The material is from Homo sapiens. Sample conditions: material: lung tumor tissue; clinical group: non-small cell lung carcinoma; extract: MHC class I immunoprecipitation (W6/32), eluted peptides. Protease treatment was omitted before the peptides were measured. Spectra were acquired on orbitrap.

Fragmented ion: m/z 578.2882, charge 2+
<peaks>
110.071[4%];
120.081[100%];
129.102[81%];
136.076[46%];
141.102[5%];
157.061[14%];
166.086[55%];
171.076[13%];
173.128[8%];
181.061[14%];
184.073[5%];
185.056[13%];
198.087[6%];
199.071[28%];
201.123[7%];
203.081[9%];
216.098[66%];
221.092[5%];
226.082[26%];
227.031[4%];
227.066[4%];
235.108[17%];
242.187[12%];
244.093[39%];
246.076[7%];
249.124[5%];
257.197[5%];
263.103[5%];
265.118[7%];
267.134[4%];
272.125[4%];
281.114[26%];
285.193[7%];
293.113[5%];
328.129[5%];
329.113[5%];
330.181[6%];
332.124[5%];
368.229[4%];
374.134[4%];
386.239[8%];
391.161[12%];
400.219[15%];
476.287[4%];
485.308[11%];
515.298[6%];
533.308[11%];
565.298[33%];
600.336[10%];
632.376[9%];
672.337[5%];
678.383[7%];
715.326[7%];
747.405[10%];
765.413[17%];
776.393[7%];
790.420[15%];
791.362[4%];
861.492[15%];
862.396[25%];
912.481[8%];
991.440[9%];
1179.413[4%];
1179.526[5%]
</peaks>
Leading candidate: NEFSLKGVDF
Estimated confidence: secure, 99%
Close rivals: none found
Calculated mass: 1154.5608 Da; Protein match: Protein C-ets-1 (ETS1, P14921); Location: 86-95; Precursor neutral mass: 1154.562 Da
Matched peaks: 120.081 (immonium F), 166.086 (y1), 173.128 (int. SL-CO), 201.123 (int. SL), 216.098 (a2), 226.082 (b2-H2O), 227.066 (b2-NH3), 235.108 (int. FS), 242.187 (int. LK), 244.093 (b2), 263.103 (y2-H2O), 272.125 (int. GVD), 281.114 (y2), 285.193 (int. KGV), 374.134 (b3-NH3), 386.239 (int. SLKG), 391.161 (b3), 400.219 (int. KGVD), 476.287 (int. FSLK), 565.298 (y5), 678.383 (y6), 747.405 (y7-H2O), 765.413 (y7), 776.393 (b7), 912.481 (y8)